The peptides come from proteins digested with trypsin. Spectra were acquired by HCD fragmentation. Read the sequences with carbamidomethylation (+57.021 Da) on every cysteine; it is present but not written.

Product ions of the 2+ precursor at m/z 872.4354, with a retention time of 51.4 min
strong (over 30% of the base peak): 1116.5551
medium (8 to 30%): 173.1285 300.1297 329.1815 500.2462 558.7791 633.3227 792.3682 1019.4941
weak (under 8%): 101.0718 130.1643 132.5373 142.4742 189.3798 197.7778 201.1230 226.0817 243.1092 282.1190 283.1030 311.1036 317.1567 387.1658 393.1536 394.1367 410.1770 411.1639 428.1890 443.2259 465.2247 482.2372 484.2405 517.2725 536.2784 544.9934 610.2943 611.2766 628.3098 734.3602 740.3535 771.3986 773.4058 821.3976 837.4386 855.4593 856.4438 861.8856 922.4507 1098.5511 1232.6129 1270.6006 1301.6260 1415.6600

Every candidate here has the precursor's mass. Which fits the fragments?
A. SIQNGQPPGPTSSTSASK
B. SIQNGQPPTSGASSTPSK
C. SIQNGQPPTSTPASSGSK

(C)

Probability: 99%
Peak labels:
  101.07 Q immonium
  173.13 a2
  201.12 b2
  243.11 QN internal
  300.13 QNG internal
  329.18 b3
  428.19 QNGQ internal
  443.23 b4
  465.22 y5
  482.24 b5-H2O
  484.24 PPTST internal
  500.25 b5
  558.78 y12 2+
  610.29 b6-H2O
  611.28 b6-NH3
  628.31 b6
  633.32 y7
  734.36 y8
  821.40 y9
  922.45 y10
  1019.49 y11
  1098.55 y12-H2O
  1116.56 y12
  1301.63 y14
  1415.66 y15